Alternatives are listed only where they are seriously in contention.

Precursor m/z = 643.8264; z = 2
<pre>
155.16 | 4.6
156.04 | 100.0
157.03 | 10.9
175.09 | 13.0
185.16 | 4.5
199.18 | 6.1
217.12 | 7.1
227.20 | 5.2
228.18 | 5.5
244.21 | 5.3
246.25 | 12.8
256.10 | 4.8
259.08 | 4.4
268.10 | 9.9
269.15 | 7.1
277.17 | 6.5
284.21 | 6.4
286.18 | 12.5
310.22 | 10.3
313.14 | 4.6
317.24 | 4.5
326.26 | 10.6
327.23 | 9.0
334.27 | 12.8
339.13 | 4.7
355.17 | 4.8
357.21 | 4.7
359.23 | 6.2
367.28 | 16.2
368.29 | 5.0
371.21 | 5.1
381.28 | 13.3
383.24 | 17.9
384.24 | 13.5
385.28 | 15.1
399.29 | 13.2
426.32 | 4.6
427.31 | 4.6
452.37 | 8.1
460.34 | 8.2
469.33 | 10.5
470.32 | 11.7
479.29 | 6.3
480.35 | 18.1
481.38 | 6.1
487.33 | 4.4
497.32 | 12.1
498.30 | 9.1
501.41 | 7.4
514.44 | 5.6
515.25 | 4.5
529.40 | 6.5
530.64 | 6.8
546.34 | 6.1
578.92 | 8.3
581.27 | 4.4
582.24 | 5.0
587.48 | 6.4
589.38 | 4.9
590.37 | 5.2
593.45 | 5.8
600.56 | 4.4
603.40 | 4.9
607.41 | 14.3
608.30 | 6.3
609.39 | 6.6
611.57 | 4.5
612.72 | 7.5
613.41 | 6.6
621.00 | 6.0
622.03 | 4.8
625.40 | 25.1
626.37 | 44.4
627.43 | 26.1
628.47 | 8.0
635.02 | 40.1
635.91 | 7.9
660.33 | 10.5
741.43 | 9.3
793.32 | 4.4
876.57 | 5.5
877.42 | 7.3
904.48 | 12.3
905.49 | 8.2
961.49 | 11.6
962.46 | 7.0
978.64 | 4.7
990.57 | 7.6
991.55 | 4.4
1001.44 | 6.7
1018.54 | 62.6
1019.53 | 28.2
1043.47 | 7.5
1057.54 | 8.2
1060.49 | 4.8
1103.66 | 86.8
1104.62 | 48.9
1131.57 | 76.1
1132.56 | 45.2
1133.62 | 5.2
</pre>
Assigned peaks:
y1 156.04
y2 269.15
y3 326.26
y5 546.34
y6 660.33
y9 1060.49
b2 227.20
b6 741.43
b8 961.49
b9 1018.54
b10 1131.57
y9-NH3 1043.47
b5-H2O 609.39
b9-NH3 1001.44
a2 199.18
a9 990.57
y4 or b3 383.24
b7 or y8 904.48
p-H2O²⁺ 635.02
b8 13C 962.46
b9 13C 1019.53
b10 13C 1132.56
Candidate peptides:
  IIREDNYGGLH, 99%
Formula: C56H87N17O18
Monoisotopic mass: 1285.6415 Da
Matched intensity: 39%
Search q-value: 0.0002
Measured neutral mass: 1285.638 Da
Residues whose order the peaks leave open: R3-D5, Y7-G8

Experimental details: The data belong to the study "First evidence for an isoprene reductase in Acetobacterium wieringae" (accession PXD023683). The sample: organism: enrichment culture (Acetobacterium wieringae and Comamonas sp.); material: cells; medium: H2/bicarbonate minimal medium; treatment: no isoprene; time: 10 days. The proteins had been digested by trypsin. Instrument and fragmentation method: Orbitrap Fusion Lumos, HCD. Fragments were measured at unit resolution, so match them within 0.5 m/z.